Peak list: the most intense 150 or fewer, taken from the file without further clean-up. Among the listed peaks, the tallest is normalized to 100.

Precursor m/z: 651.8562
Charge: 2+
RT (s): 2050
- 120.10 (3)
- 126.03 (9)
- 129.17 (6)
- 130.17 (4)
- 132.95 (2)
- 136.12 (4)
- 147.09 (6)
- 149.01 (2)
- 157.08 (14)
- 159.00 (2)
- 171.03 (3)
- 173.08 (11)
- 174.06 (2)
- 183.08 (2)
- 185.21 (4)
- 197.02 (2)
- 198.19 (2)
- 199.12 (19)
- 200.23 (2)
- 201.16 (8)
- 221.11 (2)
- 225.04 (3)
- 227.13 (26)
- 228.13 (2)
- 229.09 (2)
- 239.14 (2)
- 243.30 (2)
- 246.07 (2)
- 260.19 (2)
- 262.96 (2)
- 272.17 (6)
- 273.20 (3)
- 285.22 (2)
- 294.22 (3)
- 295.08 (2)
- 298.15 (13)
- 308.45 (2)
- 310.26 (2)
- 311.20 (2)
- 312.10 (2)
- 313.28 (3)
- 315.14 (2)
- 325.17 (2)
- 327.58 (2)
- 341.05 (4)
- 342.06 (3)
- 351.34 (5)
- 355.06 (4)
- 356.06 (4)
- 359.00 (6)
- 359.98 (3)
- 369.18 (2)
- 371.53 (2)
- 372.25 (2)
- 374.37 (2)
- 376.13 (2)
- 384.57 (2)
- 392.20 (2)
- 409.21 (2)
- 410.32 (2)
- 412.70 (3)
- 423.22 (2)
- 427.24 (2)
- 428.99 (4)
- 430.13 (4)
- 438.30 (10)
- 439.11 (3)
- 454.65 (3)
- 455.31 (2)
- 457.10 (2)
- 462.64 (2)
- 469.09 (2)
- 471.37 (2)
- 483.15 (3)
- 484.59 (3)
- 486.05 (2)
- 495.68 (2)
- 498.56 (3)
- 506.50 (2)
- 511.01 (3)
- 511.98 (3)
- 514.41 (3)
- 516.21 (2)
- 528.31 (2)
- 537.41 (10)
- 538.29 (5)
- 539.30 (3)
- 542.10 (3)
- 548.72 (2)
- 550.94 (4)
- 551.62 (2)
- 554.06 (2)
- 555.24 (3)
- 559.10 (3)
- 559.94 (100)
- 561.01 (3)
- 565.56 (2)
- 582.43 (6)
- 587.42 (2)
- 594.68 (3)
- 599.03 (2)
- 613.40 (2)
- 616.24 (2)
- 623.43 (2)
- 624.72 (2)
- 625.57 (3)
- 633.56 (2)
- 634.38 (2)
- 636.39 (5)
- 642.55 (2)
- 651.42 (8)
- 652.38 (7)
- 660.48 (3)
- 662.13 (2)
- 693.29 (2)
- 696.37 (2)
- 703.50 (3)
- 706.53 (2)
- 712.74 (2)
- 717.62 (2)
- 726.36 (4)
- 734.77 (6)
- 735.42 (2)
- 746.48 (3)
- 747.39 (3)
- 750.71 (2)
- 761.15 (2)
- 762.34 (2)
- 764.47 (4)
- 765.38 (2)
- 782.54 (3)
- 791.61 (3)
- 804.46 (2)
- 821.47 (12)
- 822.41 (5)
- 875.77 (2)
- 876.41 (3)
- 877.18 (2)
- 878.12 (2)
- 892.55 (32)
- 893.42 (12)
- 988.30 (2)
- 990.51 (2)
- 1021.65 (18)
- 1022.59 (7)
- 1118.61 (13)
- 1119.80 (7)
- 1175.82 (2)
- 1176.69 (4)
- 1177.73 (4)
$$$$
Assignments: [(147.09, "y1+ +K"), (294.22, "y2+ +F"), (351.34, "y3+ +G"), (438.30, "y4+ +S"), (537.41, "y5+ +V"), (636.39, "y6+ +V"), (764.47, "y7+ +Q"), (821.47, "y8+ +G"), (892.55, "y9+ +A"), (1021.65, "y10+ +E"), (1118.61, "y11+ +P"), (559.94, "y11++"), (185.21, "b2+ +AL"), (129.17, "y1-H2O+"), (746.48, "y7-H2O+"), (157.08, "a2+"), (120.10, "imm. F"), (439.11, "y4+ 13C"), (538.29, "y5+ 13C"), (765.38, "y7+ 13C"), (822.41, "y8+ 13C"), (893.42, "y9+ 13C"), (1022.59, "y10+ 13C"), (1119.80, "y11+ 13C")]
Assignment: ALPEAGQVVSGFK
ID confidence: very high
Other contenders: -
Modifications: none
Molecular formula: C59H95N15O18
Precursor error: -0.1 ppm
From protein: Peptidase M16 domain protein (Ccel_2447, B8I611)
Residues: 34-46
Species: Ruminiclostridium cellulolyticum
Order taken from the database: A1-L2

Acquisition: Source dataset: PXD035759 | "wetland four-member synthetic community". Sample details: organism: Ruminiclostridium cellulolyticum + Desulfovibrio vulgaris + Methanospirillum hungatei + Methanosaeta concilii; strain: H10 + Hildenborough + JF-1 + GP6; material: cells (quad-culture cell pellet); medium: modified VM medium with 10 g/L cellulose. Proteolytic enzyme: trypsin. Instrument = LTQ Orbitrap Elite; fragmentation = HCD. MS2 resolution: low (0.5 m/z tolerance).